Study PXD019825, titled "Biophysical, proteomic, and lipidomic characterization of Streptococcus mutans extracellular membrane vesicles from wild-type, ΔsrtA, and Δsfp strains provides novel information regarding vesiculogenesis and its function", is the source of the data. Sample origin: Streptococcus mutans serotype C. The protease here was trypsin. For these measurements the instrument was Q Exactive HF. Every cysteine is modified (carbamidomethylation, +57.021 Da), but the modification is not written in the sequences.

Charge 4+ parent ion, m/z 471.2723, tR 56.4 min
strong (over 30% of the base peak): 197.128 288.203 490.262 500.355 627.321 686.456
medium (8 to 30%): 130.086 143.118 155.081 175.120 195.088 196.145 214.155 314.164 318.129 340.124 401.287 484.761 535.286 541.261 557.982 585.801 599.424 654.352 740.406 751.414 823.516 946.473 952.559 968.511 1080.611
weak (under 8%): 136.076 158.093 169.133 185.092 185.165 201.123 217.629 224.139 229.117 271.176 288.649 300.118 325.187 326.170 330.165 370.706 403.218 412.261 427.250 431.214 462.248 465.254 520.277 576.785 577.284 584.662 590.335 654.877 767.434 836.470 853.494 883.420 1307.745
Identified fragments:
158.093 → y1-NH3
175.120 → y1
314.164 → b5^2
370.706 → b6^2
627.321 → b5
740.406 → b6
Best candidate: NIRNEINELTRLIQR (possible)